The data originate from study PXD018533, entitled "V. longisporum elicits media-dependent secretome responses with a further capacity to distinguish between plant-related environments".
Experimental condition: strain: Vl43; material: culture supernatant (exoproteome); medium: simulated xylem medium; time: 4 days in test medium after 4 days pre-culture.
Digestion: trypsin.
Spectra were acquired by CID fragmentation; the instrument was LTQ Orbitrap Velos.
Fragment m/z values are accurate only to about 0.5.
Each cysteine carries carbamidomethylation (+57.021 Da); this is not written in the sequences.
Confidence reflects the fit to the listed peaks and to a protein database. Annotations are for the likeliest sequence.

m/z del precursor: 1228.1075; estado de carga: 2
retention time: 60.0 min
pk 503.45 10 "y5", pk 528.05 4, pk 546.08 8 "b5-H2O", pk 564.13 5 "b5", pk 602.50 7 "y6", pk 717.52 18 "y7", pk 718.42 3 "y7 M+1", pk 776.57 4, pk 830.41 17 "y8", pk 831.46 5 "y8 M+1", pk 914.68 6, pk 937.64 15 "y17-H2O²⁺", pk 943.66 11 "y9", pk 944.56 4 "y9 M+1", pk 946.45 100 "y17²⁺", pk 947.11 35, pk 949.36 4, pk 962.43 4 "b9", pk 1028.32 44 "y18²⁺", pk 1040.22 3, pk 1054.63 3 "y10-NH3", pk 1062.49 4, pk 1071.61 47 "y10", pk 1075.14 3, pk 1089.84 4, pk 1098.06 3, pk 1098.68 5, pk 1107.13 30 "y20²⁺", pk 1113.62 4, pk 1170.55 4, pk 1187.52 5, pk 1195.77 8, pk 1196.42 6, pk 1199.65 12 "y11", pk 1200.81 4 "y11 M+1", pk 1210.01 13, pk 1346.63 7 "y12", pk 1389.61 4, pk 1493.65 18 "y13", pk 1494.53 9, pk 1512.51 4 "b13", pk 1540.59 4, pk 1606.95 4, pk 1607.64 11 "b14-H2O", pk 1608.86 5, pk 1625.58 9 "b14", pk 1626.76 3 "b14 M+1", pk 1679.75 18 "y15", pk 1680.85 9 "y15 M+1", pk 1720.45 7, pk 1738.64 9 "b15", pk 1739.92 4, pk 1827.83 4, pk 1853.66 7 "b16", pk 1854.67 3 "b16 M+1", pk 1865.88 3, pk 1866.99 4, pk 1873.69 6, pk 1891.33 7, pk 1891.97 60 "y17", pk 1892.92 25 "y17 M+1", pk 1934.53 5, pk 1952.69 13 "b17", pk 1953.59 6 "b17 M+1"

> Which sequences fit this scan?
1. EIASYPDGEFM[Oxidation]QQILDVSGVLK | 0.99